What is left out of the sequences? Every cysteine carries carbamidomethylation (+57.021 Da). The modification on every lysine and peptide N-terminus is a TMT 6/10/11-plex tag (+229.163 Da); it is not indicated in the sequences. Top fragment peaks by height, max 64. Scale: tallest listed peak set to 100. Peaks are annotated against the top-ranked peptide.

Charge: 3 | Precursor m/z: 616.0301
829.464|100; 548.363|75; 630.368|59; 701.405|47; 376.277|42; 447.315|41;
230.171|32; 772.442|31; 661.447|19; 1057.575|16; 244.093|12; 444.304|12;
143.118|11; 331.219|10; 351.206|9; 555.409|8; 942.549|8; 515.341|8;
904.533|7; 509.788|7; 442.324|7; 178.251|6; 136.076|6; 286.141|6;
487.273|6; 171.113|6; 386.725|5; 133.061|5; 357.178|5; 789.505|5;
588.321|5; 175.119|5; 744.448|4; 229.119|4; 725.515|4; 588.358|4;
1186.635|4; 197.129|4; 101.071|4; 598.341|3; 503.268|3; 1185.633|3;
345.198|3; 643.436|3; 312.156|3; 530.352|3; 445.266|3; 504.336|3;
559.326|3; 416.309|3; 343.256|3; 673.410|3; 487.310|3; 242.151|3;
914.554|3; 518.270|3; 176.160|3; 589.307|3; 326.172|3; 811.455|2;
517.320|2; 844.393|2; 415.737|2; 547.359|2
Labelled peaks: 376.28 (y(1) +K); 447.32 (y(2) +A); 548.36 (y(3) +T); 661.45 (y(4) +L); 789.51 (y(5) +Q); 904.53 (y(6) +D); 331.22 (b(1) +T); 444.30 (b(2) +I); 515.34 (b(3) +A); 630.37 (b(4) +D); 701.41 (b(5) +A); 772.44 (b(6) +A); 829.46 (b(7) +G); 942.55 (b(8) +I); 1057.58 (b(9) +D); 1185.63 (b(10) +Q); 530.35 (y(3)-H2O); 643.44 (y(4)-H2O); 811.46 (b(7)-H2O); 416.31 (a(2)); 673.41 (a(5)); 744.45 (a(6)); 914.55 (a(8)); 143.12 (internal GI-CO); 171.11 (internal GI); 229.12 (internal ID); 242.15 (internal QL); 244.09 (internal DQ); 286.14 (internal GID); 357.18 (internal IDQ); 101.07 (imm(Q)); 230.17 (whole tag); 1186.64 (b(10) 13C)
Putative IDs:
#1 TIADAAGIDQLTAK, 99%
Chemical formula: C75[13C]8H142N18[15N]2O26 | Monoisotopic mass: 1845.0613 Da | Precursor mass error: +3.9 ppm | Explained intensity: 82% | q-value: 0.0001 | From protein: Putative GTP-binding protein (Dhaf_4738, B8FYY1) | Stretches of unproven order: none

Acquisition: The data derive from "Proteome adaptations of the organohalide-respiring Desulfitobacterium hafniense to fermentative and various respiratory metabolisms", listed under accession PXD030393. Source species: Desulfitobacterium hafniense DCB-2. The sample: strain: DCB-2; material: cells; extract: OFF-Gel peptide fraction; fraction: 01. Digest: trypsin. These are HCD spectra acquired on Orbitrap Fusion Lumos.